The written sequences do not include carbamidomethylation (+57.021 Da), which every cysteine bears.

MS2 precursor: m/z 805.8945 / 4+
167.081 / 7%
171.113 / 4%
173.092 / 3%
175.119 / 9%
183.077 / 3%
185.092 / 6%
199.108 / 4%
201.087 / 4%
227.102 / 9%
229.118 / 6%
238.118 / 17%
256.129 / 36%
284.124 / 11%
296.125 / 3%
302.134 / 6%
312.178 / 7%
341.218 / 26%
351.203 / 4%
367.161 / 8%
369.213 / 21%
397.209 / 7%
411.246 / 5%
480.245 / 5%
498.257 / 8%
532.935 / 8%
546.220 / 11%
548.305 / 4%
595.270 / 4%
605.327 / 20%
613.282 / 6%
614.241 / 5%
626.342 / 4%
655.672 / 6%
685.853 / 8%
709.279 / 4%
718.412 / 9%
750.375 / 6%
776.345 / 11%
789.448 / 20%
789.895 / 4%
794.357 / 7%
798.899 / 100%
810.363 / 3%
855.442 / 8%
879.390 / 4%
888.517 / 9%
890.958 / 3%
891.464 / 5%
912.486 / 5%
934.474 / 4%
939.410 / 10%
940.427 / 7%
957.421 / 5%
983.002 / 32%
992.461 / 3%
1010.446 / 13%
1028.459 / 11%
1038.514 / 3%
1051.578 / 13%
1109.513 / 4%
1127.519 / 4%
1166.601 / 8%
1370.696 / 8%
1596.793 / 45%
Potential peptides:
1. EATITDYYAVEPSAIPEGFDYVALGHVHR: very high
Mods: none
Theoretical neutral mass: 3219.5513 Da
Error: -0.7 ppm
Backbone bonds with an ion: 23 of 28
Source protein: Nuclease SbcCD subunit D (sbcD, O67727)
Protein positions: 184-212
Species: Aquifex aeolicus
Precursor neutral mass: 3219.549 Da
Residues the ladder does not order: E1-A2, I4-Y7, G18-F19
Assignments:
- 798.899: y14++
- 1596.793: y14
- 256.129: int(PSA)
- 983.002: y18++
- 341.218: int(VALG)
- 369.213: int(PSAI)
- 789.448: y7
- 605.327: y5
- 238.118: int(PSA-H2O)
- 1051.578: y9
- 1010.446: b9-H2O
- 1028.459: b9
- 776.345: b7-H2O
- 284.124: b3-H2O
- 546.220: int(PEGFD)
- 939.410: b8-H2O
- 718.412: y6
- 227.102: int(EP)
- 175.119: y1
- 888.517: y8
- 532.935: y14+++
- 1370.696: y12
- 1166.601: y10
- 685.853: y12++
- 855.442: y15++
- 498.257: b5-H2O
- 794.357: b7
- 167.081: int(PS-H2O)
- 397.209: b4-H2O
- 312.178: y2
- 655.672: y18+++
- 229.118: int(VE)
- 185.092: int(PS)
- 613.282: b6-H2O
- 750.375: y13++
- 302.134: b3
- 957.421: b8
- 411.246: y3
- 891.464: y16++ iso1
- 548.305: y4
- 934.474: y17++
- 171.113: int(AV)
- 709.279: int(PEGFDY)
- 199.108: int(EP-CO)
- 1127.519: b10
- 201.087: b2
- 789.895: y14-H2O++
- 1109.513: b10-H2O
- 1038.514: y19-H2O++
- 183.077: b2-H2O
- 173.092: a2
- 890.958: y16++

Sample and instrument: The specimen is from Aquifex aeolicus. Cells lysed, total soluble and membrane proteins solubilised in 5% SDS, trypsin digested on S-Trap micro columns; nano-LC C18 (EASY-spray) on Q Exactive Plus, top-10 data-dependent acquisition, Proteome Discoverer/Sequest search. Sample conditions: strain: VF5; material: cells; medium: SME mineral medium with thiosulfate under H2/CO2; time: late exponential phase; extract: total protein extract (5% SDS), S-Trap digestion. Protein digestion was performed with trypsin. Precursor fragmentation: HCD.